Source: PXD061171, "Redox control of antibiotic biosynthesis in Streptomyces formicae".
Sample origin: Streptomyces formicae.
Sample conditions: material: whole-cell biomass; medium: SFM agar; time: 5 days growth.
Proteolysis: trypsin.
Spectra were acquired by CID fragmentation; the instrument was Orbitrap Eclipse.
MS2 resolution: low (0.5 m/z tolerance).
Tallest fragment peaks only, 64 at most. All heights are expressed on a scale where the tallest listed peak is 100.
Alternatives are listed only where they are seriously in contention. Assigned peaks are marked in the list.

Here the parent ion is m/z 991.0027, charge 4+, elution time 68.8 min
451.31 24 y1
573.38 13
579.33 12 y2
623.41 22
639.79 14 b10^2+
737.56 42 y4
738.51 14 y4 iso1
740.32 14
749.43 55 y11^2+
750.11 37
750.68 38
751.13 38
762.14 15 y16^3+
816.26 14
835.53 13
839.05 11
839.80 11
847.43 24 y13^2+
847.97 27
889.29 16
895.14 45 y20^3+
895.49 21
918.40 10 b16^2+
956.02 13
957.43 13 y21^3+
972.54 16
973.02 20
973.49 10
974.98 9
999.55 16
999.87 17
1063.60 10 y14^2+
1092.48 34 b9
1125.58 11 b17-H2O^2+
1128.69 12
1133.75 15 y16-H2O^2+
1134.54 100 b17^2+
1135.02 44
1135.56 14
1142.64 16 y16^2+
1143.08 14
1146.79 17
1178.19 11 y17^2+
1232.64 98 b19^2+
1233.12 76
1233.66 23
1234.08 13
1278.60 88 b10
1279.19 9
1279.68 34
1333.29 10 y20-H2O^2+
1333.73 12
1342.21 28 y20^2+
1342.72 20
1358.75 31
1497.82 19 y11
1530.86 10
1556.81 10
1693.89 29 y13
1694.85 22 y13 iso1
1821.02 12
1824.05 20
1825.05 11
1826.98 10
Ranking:
#1 [+304.2071]-GAGDEEGGDWPC[+57.0215]AAGTK[+304.2071]PVPSQDGYLGTQK[+304.2071] (confidence 90%)
Mods: a TMTpro tag on the N-terminus, carbamidomethylation on C12, a TMTpro tag on K17 and a TMTpro tag on K30
Molecular formula: C153[13C]21H269N39[15N]6O57S
Bonds covered: 10 of 29
Protein's organism: Streptomyces formicae
Precursor neutral mass: 3959.982 Da
Peptide ends: one end was not made by the enzyme